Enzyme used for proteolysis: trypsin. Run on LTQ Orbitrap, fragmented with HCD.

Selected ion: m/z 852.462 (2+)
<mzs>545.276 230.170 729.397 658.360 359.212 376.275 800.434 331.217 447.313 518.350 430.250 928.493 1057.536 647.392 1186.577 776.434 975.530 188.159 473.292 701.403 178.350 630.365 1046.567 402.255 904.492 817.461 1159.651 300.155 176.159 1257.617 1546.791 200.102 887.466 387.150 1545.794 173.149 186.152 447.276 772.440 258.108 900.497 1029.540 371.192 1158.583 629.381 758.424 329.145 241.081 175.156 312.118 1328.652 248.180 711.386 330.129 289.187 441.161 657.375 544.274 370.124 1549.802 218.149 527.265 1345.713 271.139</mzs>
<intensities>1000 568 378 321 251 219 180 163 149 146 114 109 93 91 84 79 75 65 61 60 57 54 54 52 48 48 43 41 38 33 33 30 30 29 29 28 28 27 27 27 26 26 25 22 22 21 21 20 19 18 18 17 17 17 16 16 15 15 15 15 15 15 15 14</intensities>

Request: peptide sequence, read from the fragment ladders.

The precursor appears at m/z 852.462 with charge 2+; its neutral mass is 1702.909 Da.

y series read C-terminus first; origin at water plus a proton (19.018):
y1 376.275: +357.257 = K(+229.16)
y2 447.313: +71.038 = A
y3 518.350: +71.037 = A
y4 647.392: +129.042 = E
y5 776.434: +129.042 = E
y6 904.492: +128.058 = Q
y7 975.530: +71.038 = A
y8 1046.567: +71.037 = A
y9 1159.651: +113.084 = L/I
y? 1345.713: +186.062 = tentatively W, or A + D, or E + G, order unknown
Step from the final y ion to the whole peptide (MH+): 358.20 = E with the terminal +229.16

b ladder (N-terminus first), start = proton (1.007):
b1 359.212: +358.205 = E with the terminal +229.16
b2 430.250: +71.038 = A
b3 545.276: +115.026 = D
b4 658.360: +113.084 = L/I
b5 729.397: +71.037 = A
b6 800.434: +71.037 = A
b7 928.493: +128.059 = Q
b8 1057.536: +129.043 = E
b9 1186.577: +129.041 = E
b10 1257.617: +71.040 = A
b11 1328.652: +71.035 = A
Subtracting water and the last b ion from MH+: 357.25 = K(+229.16)

The matching sequence is (tmt)-EADLAAQEEAAK(tmt), which has a calculated mass of 1702.914 Da. The ladders do not distinguish L from I.

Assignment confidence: high
Peak annotations: [(376.275, "y1+"), (447.313, "y2+"), (518.350, "y3+"), (647.392, "y4+"), (776.434, "y5+"), (904.492, "y6+"), (975.530, "y7+"), (1046.567, "y8+"), (1159.651, "y9+"), (1345.713, "y11+"), (359.212, "b1+"), (430.250, "b2+"), (545.276, "b3+"), (658.360, "b4+"), (729.397, "b5+"), (800.434, "b6+"), (928.493, "b7+"), (1057.536, "b8+"), (1186.577, "b9+"), (1257.617, "b10+"), (1328.652, "b11+"), (629.381, "y4-H2O+"), (630.365, "y4-NH3+"), (758.424, "y5-H2O+"), (887.466, "y6-NH3+"), (1029.540, "y8-NH3+"), (527.265, "b3-H2O+"), (711.386, "b5-H2O+"), (331.217, "a1+"), (402.255, "a2+"), (701.403, "a5+"), (772.440, "a6+"), (900.497, "a7+"), (1158.583, "a9+"), (200.102, "AQ internal"), (258.108, "QE internal"), (271.139, "AAQ internal"), (300.155, "ADL internal"), (312.118, "EEA-H2O internal"), (329.145, "AQE internal"), (330.129, "EEA internal"), (371.192, "ADLA internal"), (387.150, "QEE internal"), (230.170, "cleaved tag")]